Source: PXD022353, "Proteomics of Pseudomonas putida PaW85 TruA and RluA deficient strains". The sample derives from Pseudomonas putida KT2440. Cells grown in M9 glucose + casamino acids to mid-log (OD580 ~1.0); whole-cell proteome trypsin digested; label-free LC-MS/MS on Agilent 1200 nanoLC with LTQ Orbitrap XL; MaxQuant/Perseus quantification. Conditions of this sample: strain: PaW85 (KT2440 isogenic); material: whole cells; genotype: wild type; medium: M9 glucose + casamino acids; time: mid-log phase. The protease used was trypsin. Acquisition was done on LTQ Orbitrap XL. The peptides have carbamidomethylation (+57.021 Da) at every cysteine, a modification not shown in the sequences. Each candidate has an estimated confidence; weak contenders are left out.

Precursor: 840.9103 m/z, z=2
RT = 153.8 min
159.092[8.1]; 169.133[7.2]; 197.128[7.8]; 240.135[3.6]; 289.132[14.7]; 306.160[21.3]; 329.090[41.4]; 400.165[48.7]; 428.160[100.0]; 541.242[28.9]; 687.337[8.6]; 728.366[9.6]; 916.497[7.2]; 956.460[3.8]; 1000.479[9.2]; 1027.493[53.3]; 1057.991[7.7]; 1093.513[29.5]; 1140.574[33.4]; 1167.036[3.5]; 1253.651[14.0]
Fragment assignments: 329.090 (b3), 400.165 (a4), 428.160 (b4), 541.242 (b5), 728.366 (y6), 956.460 (y8), 1027.493 (y9), 1140.574 (y10), 1253.651 (y11)
Interpretation: CAN(-17.03)VLIANNPHAFEK
ID confidence: 40%